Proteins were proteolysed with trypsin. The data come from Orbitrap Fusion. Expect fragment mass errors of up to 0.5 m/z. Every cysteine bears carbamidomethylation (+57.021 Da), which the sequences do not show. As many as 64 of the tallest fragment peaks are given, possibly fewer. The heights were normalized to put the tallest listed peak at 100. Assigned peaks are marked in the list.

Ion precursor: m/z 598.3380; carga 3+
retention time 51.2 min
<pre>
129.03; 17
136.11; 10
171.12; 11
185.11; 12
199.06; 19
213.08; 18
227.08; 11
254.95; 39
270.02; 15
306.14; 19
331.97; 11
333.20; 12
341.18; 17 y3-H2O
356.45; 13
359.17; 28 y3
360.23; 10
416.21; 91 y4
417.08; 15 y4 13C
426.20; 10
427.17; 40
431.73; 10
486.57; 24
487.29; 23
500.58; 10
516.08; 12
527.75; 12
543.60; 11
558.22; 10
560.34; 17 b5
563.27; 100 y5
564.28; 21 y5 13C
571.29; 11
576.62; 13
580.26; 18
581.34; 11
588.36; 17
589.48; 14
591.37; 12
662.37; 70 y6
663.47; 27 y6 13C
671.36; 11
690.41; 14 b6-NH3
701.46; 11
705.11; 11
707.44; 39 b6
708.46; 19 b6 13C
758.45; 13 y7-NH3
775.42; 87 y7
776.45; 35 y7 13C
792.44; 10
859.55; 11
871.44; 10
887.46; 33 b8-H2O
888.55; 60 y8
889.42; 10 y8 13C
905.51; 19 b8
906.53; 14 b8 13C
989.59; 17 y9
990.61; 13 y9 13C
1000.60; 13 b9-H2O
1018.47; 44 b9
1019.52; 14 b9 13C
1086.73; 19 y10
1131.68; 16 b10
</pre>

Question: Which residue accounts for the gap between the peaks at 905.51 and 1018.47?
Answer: The difference is 112.96, which corresponds to leucine or isoleucine (L/I), residue mass 113.08.

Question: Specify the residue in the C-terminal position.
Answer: It is lysine (K).

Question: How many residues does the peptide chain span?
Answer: 16 residues.

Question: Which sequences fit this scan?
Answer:
1. FKVQGFPTILVFGPDK (0.99)

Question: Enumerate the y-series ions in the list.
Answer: y3, y4, y5, y6, y7, y8, y9 and y10.

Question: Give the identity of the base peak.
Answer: mz=563.27; ion=y5; description=the last 5 residues (FGPDK), charge 1+